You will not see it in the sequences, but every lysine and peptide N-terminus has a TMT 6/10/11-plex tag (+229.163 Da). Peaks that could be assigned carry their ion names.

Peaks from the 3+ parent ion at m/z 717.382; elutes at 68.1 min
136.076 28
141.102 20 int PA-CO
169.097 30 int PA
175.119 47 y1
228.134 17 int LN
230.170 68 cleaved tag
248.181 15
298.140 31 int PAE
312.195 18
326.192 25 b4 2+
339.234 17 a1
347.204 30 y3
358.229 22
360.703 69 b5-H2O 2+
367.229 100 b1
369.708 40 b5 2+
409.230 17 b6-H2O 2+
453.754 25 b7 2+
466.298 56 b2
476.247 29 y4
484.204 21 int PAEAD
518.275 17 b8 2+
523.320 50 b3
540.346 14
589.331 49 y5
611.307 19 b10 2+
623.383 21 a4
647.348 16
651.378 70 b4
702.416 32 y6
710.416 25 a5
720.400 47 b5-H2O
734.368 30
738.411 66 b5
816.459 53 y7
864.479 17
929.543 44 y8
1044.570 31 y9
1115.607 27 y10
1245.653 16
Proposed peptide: HVGQSPAEADLNLLETAR (confidence 99%)
Elemental formula: C89[13C]4H153N26[15N]O31
Theoretical neutral mass: 2149.1330 Da
Explained intensity: 87%
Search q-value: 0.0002
Observed mass: 2149.124 Da

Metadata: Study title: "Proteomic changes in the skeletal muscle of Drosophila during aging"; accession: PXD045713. The specimen is from Drosophila melanogaster. Sample conditions: run type: fraction series; strain: w1118; material: thorax (skeletal muscle), male; mixed conditions: age 1 week and 8 weeks; fraction: 9. The protease used was trypsin. Mass spectrometer: Orbitrap Fusion. Fragmentation method: HCD.